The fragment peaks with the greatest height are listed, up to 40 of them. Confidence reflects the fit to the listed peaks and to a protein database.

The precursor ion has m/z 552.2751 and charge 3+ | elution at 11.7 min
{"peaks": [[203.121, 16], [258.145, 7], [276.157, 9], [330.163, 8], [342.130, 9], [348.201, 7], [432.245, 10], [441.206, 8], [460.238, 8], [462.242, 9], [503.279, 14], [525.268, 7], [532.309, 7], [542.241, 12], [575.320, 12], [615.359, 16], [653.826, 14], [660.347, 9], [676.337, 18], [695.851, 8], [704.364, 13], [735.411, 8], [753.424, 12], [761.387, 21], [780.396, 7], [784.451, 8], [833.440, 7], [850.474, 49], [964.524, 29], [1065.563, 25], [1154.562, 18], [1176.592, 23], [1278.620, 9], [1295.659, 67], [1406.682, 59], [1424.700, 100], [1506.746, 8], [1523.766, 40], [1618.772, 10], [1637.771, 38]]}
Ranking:
1) MVETETNPHLNIEK, probability 0.99
Elemental formula: C70H115N19O25S | Monoisotopic mass: 1653.8032 Da | Precursor mass error: +0.2 ppm | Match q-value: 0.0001 | Species: Saccharomyces cerevisiae | Precursor neutral mass: 1653.803 Da | Order not shown by the fragments: T4-E5, H9-L10, N11-I12, E13-K14
Assigned peaks:
  276.16 y2
  503.28 y4
  753.42 y6
  850.47 y7
  964.52 y8
  1065.56 y9
  1295.66 y11
  1424.70 y12
  1523.77 y13
  258.15 y2-H2O
  735.41 y6-H2O
  833.44 y7-NH3
  1176.59 y10-H2O
  1278.62 y11-NH3
  1406.68 y12-H2O
  1506.75 y13-NH3
  203.12 a2
  330.16 int. VET
  348.20 int. PHL
  462.24 int. NPHL

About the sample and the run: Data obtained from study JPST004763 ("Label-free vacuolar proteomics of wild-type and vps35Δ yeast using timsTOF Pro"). This sample is of Saccharomyces cerevisiae origin. Experimental condition: strain: BY4741; material: isolated vacuoles; genotype: vps35 deletion; time: stationary phase. The proteins were cleaved with trypsin. Which instrument? timsTOF Pro.